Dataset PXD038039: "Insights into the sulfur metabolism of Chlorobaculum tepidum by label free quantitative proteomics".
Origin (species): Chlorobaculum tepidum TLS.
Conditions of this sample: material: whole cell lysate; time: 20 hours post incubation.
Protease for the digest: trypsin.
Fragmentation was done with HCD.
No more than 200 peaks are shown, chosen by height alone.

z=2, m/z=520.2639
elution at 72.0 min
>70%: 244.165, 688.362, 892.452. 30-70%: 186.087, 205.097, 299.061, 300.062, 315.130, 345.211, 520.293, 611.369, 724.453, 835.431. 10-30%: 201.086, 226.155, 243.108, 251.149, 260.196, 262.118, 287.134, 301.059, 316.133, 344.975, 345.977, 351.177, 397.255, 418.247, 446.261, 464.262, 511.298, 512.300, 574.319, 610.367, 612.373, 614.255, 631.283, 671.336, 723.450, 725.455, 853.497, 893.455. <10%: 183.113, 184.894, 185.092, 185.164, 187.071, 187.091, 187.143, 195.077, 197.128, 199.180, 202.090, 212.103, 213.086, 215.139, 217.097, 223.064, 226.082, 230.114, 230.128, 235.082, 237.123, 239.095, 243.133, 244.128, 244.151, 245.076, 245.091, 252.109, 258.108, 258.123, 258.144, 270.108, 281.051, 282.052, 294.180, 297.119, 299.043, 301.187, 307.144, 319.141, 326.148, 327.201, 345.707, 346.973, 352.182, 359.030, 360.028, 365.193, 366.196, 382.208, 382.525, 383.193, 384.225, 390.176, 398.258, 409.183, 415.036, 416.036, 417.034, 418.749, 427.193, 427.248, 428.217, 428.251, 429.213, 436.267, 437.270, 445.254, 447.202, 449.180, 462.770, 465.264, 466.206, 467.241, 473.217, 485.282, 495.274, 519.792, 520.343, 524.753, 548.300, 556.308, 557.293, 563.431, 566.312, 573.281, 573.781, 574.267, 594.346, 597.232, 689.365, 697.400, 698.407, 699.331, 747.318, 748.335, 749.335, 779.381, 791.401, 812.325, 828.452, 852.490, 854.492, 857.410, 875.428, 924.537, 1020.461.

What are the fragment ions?
- y8, 892.45
- y2, 244.17
- y6, 688.36
- b2, 205.10
- y7, 835.43
- y3, 345.21
- y5, 574.32
- y8 13C, 893.46
- y2-H2O, 226.16
- y4, 446.26
- y6-NH3, 671.34
- y8-NH3, 875.43
- y5-NH3, 557.29
- int GFN, 319.14
- y6 13C, 689.37
- int FNQ, 390.18
- y5-H2O, 556.31
- b4, 466.21
- int GFNQ, 447.20
- y3-H2O, 327.20
- y4-H2O, 428.25
- b4-NH3, 449.18

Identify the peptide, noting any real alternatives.
FGFNQTTPK (0.99)

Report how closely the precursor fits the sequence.
m/z calculated: 520.2640. Resulting error: -0.2 ppm.

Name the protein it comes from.
CAAX prenyl protease 1, putative (CT1509, Q8KCB5), residues 131 to 139.

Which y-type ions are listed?
y2, y3, y4, y5, y6, y7 and y8.